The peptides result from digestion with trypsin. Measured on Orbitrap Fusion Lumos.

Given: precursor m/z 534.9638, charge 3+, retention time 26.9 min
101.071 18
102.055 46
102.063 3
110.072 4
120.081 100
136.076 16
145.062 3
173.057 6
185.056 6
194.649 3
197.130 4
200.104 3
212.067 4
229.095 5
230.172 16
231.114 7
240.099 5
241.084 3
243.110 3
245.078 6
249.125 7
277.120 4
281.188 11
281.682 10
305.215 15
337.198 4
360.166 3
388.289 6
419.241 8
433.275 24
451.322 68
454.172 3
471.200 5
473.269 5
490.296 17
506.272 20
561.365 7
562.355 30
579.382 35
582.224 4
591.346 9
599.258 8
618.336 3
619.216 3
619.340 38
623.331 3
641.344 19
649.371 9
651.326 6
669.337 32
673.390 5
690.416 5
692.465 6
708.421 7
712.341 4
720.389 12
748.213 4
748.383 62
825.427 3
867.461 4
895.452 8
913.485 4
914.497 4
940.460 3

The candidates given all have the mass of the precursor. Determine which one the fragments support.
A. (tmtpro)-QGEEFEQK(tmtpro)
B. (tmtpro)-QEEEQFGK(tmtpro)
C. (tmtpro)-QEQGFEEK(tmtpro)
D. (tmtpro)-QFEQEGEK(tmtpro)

The answer is A, (tmtpro)-QGEEFEQK(tmtpro).

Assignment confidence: 99%
Peak annotations:
- 101.071: imm(Q)
- 102.055: imm(E)
- 120.081: imm(F)
- 249.125: internal EF-CO
- 277.120: internal EF
- 281.682: y2-NH3++
- 305.215: cleaved tag
- 419.241: y4-H2O++
- 433.275: b1
- 451.322: y1
- 473.269: b2-NH3
- 490.296: b2
- 562.355: y2-NH3
- 579.382: y2
- 591.346: a3
- 619.340: b3
- 690.416: y3-H2O
- 708.421: y3
- 720.389: a4
- 748.383: b4
- 867.461: a5
- 895.452: b5